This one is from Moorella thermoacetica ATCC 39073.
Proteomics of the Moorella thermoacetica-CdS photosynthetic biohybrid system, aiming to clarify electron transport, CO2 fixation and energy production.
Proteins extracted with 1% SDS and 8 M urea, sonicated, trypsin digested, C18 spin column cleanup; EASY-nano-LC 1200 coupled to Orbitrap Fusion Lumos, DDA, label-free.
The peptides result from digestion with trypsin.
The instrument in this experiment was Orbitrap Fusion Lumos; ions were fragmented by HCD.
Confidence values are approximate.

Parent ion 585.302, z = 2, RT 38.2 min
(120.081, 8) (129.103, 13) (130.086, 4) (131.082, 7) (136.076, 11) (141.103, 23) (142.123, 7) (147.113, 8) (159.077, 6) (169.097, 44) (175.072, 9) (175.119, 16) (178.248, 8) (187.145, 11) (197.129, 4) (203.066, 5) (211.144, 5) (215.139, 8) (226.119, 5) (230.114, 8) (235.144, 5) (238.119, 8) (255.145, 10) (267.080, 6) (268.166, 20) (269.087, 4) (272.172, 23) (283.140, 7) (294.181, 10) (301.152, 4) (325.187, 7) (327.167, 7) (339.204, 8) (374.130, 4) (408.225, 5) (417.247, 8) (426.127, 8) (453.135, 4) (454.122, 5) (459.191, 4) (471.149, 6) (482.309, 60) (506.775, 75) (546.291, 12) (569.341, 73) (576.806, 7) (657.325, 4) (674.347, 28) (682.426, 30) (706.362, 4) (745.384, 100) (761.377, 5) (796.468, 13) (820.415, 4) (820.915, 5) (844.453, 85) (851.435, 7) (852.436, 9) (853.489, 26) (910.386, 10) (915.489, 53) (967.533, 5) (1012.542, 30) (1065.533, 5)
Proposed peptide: DSNGNLSPLPR (high)
Modifications: none
Molecular formula: C48H80N16O18
Calculated monoisotopic mass: 1168.5836 Da
Intensity explained: 27%
Backbone bonds with an ion: 8 of 10
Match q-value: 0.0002
Neutral mass: 1168.589 Da
Order taken from the database: D1-S2, P8-L9
Identified fragments:
| m/z | ion |
|---|---|
| 569.341 | y_5 |
| 482.309 | y_4 |
| 682.426 | y_6 |
| 853.489 | y_8 |
| 272.172 | y_2 |
| 175.119 | y_1 |
| 796.468 | y_7 |
| 255.145 | y_2-NH3 |
| 175.072 | a_2 |
| 471.149 | b_5-NH3 |
| 967.533 | y_9 |
| 203.066 | b_2 |
| 374.130 | b_4 |